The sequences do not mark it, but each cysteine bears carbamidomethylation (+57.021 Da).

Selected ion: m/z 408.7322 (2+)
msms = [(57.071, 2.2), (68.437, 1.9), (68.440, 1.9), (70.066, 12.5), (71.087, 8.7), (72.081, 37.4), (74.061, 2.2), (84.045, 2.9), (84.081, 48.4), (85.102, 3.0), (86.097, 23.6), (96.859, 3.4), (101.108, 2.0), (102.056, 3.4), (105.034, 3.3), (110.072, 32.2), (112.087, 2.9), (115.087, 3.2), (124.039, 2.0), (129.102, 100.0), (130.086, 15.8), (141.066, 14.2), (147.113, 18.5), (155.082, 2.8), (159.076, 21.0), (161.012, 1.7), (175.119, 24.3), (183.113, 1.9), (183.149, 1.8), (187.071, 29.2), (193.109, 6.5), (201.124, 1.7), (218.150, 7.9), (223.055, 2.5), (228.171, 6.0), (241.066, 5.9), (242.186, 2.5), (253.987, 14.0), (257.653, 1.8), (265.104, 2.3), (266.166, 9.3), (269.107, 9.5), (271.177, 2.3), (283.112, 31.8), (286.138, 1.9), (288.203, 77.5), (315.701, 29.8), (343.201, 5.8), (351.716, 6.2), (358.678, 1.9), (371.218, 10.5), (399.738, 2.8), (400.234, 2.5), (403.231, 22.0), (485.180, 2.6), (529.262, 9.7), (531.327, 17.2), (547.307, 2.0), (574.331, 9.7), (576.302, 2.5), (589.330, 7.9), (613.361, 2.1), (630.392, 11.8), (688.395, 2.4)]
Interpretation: GEVKDLR
Estimated confidence: 99%
Modifications: none
Calculated monoisotopic mass: 815.4501 Da
Mass error: -0.3 ppm
Intensity explained: 53%
Bonds covered: 5 of 6
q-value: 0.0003
Protein's organism: Pseudomonas aeruginosa
Observed mass: 815.450 Da
Order not shown by the fragments: G1-E2
Peak identities: 175.119 [y1], 288.203 [y2], 403.231 [y3], 531.327 [y4], 266.166 [y4²⁺], 630.392 [y5], 315.701 [y5²⁺], 187.071 [b2], 286.138 [b3], 529.262 [b5], 271.177 [y2-NH3], 257.653 [y4-NH3²⁺], 371.218 [y6-H2O²⁺], 159.076 [a2], 228.171 [int VK], 343.201 [int VKD], 72.081 [Imm-V], 84.045 [Imm-E-H2O], 84.081 [Imm-K-NH3], 86.097 [Imm-L/I], 101.108 [Imm-K], 102.056 [Imm-E], 112.087 [Imm-R-NH3]

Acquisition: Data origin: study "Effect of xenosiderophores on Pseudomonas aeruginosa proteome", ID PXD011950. Species: Pseudomonas aeruginosa PAO1. Sample details: strain: PAO1; material: cell lysate; medium: iron-starvation medium. The peptides come from proteins digested with trypsin. What were the spectra measured on? Q Exactive.